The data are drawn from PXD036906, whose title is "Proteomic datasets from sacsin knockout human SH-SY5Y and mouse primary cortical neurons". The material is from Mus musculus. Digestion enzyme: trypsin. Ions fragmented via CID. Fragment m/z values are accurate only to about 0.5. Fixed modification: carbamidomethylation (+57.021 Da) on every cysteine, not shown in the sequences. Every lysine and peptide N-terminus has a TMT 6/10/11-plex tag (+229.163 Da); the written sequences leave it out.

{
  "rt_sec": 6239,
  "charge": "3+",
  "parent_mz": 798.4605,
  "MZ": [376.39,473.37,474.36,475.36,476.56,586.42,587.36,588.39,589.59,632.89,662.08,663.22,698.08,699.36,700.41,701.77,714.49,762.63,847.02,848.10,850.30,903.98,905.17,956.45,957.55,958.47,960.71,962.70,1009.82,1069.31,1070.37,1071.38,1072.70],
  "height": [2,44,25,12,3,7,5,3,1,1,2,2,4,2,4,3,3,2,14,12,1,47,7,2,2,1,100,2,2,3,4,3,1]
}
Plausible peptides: {"TPGIIFIPGYLSNMNGIK": "60%"}
Annotated peaks: 376.39 is y1